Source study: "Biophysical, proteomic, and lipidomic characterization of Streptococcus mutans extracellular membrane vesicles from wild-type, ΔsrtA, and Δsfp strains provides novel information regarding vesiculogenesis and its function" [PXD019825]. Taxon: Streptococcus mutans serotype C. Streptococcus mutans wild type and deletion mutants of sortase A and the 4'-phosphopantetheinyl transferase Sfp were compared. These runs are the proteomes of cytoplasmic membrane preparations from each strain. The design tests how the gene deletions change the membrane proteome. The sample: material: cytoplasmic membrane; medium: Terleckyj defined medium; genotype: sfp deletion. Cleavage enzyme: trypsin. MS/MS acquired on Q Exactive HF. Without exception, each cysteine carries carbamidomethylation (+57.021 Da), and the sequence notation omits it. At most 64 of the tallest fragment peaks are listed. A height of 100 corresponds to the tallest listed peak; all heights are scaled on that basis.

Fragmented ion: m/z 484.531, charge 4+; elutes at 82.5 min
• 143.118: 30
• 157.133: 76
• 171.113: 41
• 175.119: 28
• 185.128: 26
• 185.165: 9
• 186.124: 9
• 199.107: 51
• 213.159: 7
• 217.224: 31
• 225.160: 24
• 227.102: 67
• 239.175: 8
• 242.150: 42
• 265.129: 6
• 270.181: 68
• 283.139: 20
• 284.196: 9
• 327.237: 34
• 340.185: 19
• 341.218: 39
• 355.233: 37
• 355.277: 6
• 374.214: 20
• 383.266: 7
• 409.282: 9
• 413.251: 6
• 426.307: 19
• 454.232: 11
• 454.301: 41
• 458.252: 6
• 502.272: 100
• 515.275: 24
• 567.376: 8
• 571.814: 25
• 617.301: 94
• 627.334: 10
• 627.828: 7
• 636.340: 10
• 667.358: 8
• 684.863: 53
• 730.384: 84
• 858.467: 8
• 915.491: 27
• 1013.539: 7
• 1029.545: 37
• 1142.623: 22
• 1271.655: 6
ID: AIGLVIPELNGKLDGAAQR
Certainty: high, 99%
Other contenders: n/a
Mods: none; Monoisotopic mass: 1934.0949 Da; Share of listed intensity explained: 88%; Cleavages seen: 15 of 18; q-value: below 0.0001; Taxon: Streptococcus mutans; Observed mass: 1934.095 Da; Order not shown by the fragments: A1-I2, G15-A16, A17-Q18
Assignments:
* 143.118 = IG-CO internal
* 157.133 = a2
* 171.113 = IG internal
* 175.119 = y1
* 185.128 = b2
* 185.165 = LV-CO internal
* 186.124 = GK internal
* 199.107 = PE-CO internal
* 213.159 = LV internal
* 227.102 = PE internal
* 242.150 = b3
* 270.181 = GLV internal
* 284.196 = IGL internal
* 327.237 = a4
* 340.185 = IPE internal
* 355.233 = b4
* 374.214 = y3
* 383.266 = IGLV internal
* 413.251 = LNGK internal
* 426.307 = a5
* 454.232 = PELN internal
* 454.301 = b5
* 458.252 = y9²⁺
* 502.272 = y5
* 515.275 = y10²⁺
* 567.376 = b6
* 571.814 = y11²⁺
* 617.301 = y6
* 627.334 = y12-H2O²⁺
* 627.828 = y12-NH3²⁺
* 636.340 = y12²⁺
* 684.863 = y13²⁺
* 730.384 = y7
* 858.467 = y8
* 915.491 = y9
* 1029.545 = y10
* 1142.623 = y11
* 1271.655 = y12